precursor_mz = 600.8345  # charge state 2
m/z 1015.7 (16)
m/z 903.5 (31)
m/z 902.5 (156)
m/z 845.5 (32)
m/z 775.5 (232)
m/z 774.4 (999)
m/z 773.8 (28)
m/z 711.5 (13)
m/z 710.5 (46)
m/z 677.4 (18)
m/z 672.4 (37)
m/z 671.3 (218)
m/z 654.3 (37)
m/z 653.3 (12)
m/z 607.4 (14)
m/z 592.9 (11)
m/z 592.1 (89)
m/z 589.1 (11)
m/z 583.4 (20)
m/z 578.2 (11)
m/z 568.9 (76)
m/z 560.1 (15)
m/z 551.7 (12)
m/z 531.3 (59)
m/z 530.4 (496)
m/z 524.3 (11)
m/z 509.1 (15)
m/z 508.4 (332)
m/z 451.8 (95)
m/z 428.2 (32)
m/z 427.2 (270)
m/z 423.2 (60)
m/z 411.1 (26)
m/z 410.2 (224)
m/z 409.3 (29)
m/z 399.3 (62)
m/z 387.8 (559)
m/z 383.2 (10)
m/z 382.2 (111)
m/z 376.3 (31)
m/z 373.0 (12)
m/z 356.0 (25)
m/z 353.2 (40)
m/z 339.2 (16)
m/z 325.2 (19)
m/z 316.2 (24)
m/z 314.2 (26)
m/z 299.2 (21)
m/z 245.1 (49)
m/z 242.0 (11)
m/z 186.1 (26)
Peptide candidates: {"GQIGAPM(ox)PGK(tmt)": "99%"}
Chemical formula: C49[13C]4H90N13[15N]O15S
Matched intensity: 87%
Backbone bonds with an ion: 7 of 9
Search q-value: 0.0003
From protein: Pyruvate carboxylase, mitochondrial (PC, P11498)
Taxon: Homo sapiens
Precursor neutral mass: 1199.654 Da
Ions assigned:
774.4  y5
387.8  y5(2+)
530.4  y3
508.4  y8(2+)
427.2  b5
775.5  y5+i
410.2  b5-NH3
671.3  b7
902.5  y7
451.8  y7(2+)
592.1  precursor-H2O(2+)
399.3  a5
423.2  y6(2+)
531.3  y3+i
672.4  b7+i
654.3  b7-NH3
428.2  b5+i
845.5  y6
376.3  y1
903.5  y7+i
409.3  b5-H2O
186.1  b2
411.1  b5-NH3+i
299.2  b3
677.4  y4
339.2  b4-NH3
653.3  b7-H2O
524.3  b6

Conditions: Sample origin: Homo sapiens. Live SH-SY5Y cells treated with probe (5 µM) ± competitor (25 µM) 30 min; lysis, CuAAC click to biotin-azide, MeOH/CHCl3 precipitation, reduction/alkylation, streptavidin enrichment, on-bead trypsin digestion, TMT labelling, fractionation; Orbitrap Fusion Lumos. The sample: strain: SH-SY5Y; material: cell lysate; extract: streptavidin enrichment of probe-labelled proteins. The proteins were cleaved with trypsin. Tandem mass spectra were obtained on Orbitrap Fusion Lumos by means of CID fragmentation. Expect fragment mass errors of up to 0.5 m/z.